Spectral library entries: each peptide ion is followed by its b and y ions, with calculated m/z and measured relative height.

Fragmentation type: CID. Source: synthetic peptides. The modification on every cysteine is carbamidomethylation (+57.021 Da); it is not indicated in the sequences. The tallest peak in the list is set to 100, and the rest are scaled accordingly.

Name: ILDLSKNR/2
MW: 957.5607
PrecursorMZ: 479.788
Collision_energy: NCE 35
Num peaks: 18
175.119 4 y1
227.175 17 b2
252.648 2 y4++
289.162 7 y2
309.190 12 y5++
342.202 32 b3
366.704 75 y6++
392.732 2 b7++
417.257 15 y3
423.246 72 y7++
455.286 6 b4
504.289 48 y4
542.318 2 b5
617.373 33 y5
670.413 2 b6
732.400 100 y6
784.456 3 b7
845.484 6 y7

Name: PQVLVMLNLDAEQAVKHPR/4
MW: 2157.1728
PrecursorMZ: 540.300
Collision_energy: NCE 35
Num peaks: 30
212.803 1 y5+++
226.119 7 b2
272.172 2 y2
325.187 15 b3
345.861 1 y9+++
384.204 1 y10+++
409.231 7 y3
418.248 6 y7++
421.898 10 y11+++
438.271 18 b4
459.913 24 y12+++
482.770 18 y8++
497.607 43 y13+++
518.288 62 y9++
574.310 3 y15+++
575.802 100 y10++
612.005 3 y16+++
629.677 1 b17+++
632.344 73 y11++
636.394 2 y5
645.028 8 y17+++
668.380 75 b6
687.714 12 y18+++
689.365 78 y12++
707.431 2 y6
745.907 30 y13++
781.464 13 b7
811.428 9 y14++
860.962 2 y15++
895.507 20 b8

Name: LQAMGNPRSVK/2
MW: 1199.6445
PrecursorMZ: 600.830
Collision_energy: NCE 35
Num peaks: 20
242.150 30 b2
313.187 29 b3
333.213 4 y3
379.219 1 y7++
444.228 7 b4
478.243 1 b9++
480.258 51 y9++
489.314 3 y4
501.249 2 b5
527.777 5 b10++
544.287 24 y10++
586.367 37 y5
615.292 3 b6
700.410 11 y6
757.432 54 y7
868.446 6 b8
888.472 42 y8
955.478 3 b9
959.509 100 y9
1054.546 19 b10

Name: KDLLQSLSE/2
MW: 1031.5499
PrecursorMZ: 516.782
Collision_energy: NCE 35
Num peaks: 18
148.060 8 y1
235.092 59 y2
235.652 4 b4++
244.129 3 b2
348.177 5 y3
357.213 6 b3
399.740 3 b7++
435.209 41 y4
443.256 26 b8++
470.297 32 b4
563.267 25 y5
598.356 58 b5
676.351 12 y6
685.388 13 b6
789.435 5 y7
798.472 100 b7
885.504 57 b8
904.462 3 y8

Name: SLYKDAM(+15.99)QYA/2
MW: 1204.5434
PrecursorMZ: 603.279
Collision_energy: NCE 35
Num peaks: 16
201.123 8 b2
253.118 10 y2
364.187 8 b3
381.177 4 y3
477.223 41 b8++
492.282 6 b4
503.221 10 y8++
528.212 4 y4
558.755 100 b9++
559.763 6 y9++
678.346 4 b6
714.276 4 y6
825.381 18 b7
842.371 8 y7
953.440 51 b8
1005.435 18 y8

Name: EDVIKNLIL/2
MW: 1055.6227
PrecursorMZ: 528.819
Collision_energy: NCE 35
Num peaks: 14
245.186 13 y2
344.145 8 b3
358.270 3 y3
406.784 10 y7++
457.229 13 b4
463.271 100 b8++
464.297 37 y8++
472.313 5 y4
585.324 1 b5
600.408 18 y5
699.367 2 b6
713.492 13 y6
812.560 38 y7
925.535 29 b8

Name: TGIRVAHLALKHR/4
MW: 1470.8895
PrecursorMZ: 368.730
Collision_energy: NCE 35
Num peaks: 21
156.593 8 y2++
159.076 2 b2
175.119 10 y1
277.182 3 y4++
292.184 4 y7+++
312.178 16 y2
387.580 2 b11+++
400.919 7 y10+++
424.759 5 b8++
433.267 13 b12+++
437.772 8 y7++
438.614 49 y11+++
440.273 4 y3
457.621 100 y12+++
460.277 15 b9++
473.291 2 y8++
516.819 4 b10++
553.357 3 y4
580.867 4 b11++
598.367 2 b6
624.394 3 y5

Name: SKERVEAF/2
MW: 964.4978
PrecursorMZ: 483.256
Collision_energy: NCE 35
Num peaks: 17
166.086 30 y1
216.134 12 b2
237.123 25 y2
251.143 1 b4++
300.677 3 b5++
345.177 7 b3
365.198 20 b6++
366.166 2 y3
400.717 100 b7++
439.740 14 y7++
465.234 27 y4
501.278 12 b4
600.346 13 b5
621.336 17 y5
729.389 45 b6
750.378 79 y6
800.426 39 b7

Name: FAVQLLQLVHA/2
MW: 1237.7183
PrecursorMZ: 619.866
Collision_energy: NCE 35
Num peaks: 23
219.113 14 b2
227.114 37 y2
284.166 3 y5++
318.181 19 b3
326.182 17 y3
397.250 2 y7++
439.266 54 y4
446.240 12 b4
461.279 14 y8++
510.814 53 y9++
546.332 17 y10++
559.324 45 b5
567.325 100 y5
575.343 49 b10++
672.408 40 b6
680.409 74 y6
793.493 45 y7
800.466 36 b7
913.551 21 b8
921.552 59 y8
1012.619 57 b9
1020.620 20 y9
1091.657 2 y10

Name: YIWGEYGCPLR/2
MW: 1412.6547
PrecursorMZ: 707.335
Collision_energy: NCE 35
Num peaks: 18
277.155 7 b2
385.256 20 y3
447.711 2 y7++
463.234 8 b3
520.255 6 b4
545.286 12 y4
569.261 100 y9++
602.308 27 y5
625.803 5 y10++
649.298 15 b5
765.371 30 y6
812.361 12 b6
869.383 6 b7
894.414 10 y7
951.435 35 y8
1029.413 13 b8
1137.515 37 y9
1239.550 4 b10

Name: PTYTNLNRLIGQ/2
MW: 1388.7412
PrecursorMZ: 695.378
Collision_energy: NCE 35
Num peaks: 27
199.108 1 b2
204.098 9 y2
317.182 11 y3
362.171 5 b3
430.266 8 y4
463.219 8 b4
464.272 3 y8++
480.749 39 b8++
514.796 7 y9++
537.291 100 b9++
577.262 12 b5
586.367 21 y5
593.833 93 b10++
596.328 14 y10++
622.343 61 b11++
646.852 6 y11++
700.410 12 y6
804.389 5 b7
813.494 26 y7
927.537 23 y8
960.490 22 b8
1028.585 25 y9
1073.574 53 b9
1186.658 93 b10
1191.648 23 y10
1243.679 36 b11
1292.696 2 y11

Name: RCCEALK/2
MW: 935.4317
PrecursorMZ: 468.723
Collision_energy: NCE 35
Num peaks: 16
147.113 9 y1
260.197 7 y2
303.610 7 b4++
310.657 2 y5++
317.139 2 b2
331.234 20 y3
339.128 10 b5++
390.673 19 y6++
395.670 6 b6++
460.277 47 y4
477.170 6 b3
606.212 27 b4
620.307 1 y5
677.249 57 b5
780.338 5 y6
790.333 100 b6

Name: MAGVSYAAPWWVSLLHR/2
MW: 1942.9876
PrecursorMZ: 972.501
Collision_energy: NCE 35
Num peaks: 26
312.178 2 y2
425.262 3 y3
538.346 2 y4
597.333 3 y9++
609.270 2 b6
625.378 14 y5
680.307 3 b7
724.446 8 y6
749.901 2 y12++
751.344 6 b8
793.417 8 y13++
842.952 2 y14++
871.462 7 y15++
906.981 2 y16++
910.526 7 y7
1034.476 1 b10
1096.605 3 y8
1193.658 100 y9
1220.556 2 b11
1264.695 33 y10
1319.624 4 b12
1335.732 17 y11
1498.795 6 y12
1585.827 8 y13
1632.824 1 b15
1769.883 3 b16

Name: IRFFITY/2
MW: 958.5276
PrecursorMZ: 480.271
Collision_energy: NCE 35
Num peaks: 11
182.081 53 y1
270.192 9 b2
283.129 57 y2
389.734 21 b6++
396.213 8 y3
417.261 1 b3
423.729 2 y6++
564.329 10 b4
677.413 71 b5
690.350 10 y5
778.461 100 b6